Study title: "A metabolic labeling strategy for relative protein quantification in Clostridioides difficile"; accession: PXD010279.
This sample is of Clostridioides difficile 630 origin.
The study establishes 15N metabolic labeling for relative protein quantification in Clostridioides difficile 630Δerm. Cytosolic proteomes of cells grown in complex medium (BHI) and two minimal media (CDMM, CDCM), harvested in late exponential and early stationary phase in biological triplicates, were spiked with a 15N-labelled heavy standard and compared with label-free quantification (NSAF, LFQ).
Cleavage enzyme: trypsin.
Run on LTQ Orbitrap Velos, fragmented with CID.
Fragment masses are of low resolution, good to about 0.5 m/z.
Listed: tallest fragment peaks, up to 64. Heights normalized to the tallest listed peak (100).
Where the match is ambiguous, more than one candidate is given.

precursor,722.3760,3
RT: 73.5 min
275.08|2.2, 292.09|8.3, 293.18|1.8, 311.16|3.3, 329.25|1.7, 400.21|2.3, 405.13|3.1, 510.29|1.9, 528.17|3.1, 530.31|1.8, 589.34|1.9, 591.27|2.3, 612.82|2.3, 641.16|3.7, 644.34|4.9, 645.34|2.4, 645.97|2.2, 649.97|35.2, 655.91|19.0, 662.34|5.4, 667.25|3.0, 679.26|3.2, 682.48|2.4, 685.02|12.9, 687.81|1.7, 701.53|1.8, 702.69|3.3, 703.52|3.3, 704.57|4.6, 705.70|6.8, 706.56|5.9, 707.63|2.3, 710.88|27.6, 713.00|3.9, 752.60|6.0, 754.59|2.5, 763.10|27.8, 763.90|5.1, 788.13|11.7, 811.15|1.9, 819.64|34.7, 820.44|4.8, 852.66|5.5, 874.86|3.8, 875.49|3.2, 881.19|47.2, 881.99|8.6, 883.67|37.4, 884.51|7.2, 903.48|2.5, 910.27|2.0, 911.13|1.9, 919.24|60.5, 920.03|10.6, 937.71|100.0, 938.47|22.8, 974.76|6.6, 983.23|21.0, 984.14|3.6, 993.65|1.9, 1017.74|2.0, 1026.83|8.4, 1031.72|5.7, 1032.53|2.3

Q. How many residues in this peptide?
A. It contains 20 residues.

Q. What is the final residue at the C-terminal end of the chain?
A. K = lysine.

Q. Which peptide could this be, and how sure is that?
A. LSQAQLNSVAQATADFMNKK - 90%

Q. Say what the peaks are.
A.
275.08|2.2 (y2), 292.09|8.3 (?), 293.18|1.8 (?), 311.16|3.3 (b3-H2O), 329.25|1.7 (?), 400.21|2.3 (b4), 405.13|3.1 (?), 510.29|1.9 (?), 528.17|3.1 (b5), 530.31|1.8 (?), 589.34|1.9 (?), 591.27|2.3 (?), 612.82|2.3 (y11++), 641.16|3.7 (?), 644.34|4.9 (?), 645.34|2.4 (?), 645.97|2.2 (?), 649.97|35.2 (?), 655.91|19.0 (y18+++), 662.34|5.4 (y12++), 667.25|3.0 (y5), 679.26|3.2 (?), 682.48|2.4 (?), 685.02|12.9 (y19+++), 687.81|1.7 (?), 701.53|1.8 (?), 702.69|3.3 (?), 703.52|3.3 (?), 704.57|4.6 (?), 705.70|6.8 (?), 706.56|5.9 (?), 707.63|2.3 (?), 710.88|27.6 (?), 713.00|3.9 (?), 752.60|6.0 (?), 754.59|2.5 (?), 763.10|27.8 (y14++), 763.90|5.1 (?), 788.13|11.7 (?), 811.15|1.9 (?), 819.64|34.7 (y15++), 820.44|4.8 (?), 852.66|5.5 (?), 874.86|3.8 (?), 875.49|3.2 (?), 881.19|47.2 (?), 881.99|8.6 (?), 883.67|37.4 (y16++), 884.51|7.2 (?), 903.48|2.5 (?), 910.27|2.0 (?), 911.13|1.9 (?), 919.24|60.5 (y17++), 920.03|10.6 (?), 937.71|100.0 (?), 938.47|22.8 (?), 974.76|6.6 (?), 983.23|21.0 (y18++), 984.14|3.6 (?), 993.65|1.9 (?), 1017.74|2.0 (?), 1026.83|8.4 (y19++), 1031.72|5.7 (?), 1032.53|2.3 (?)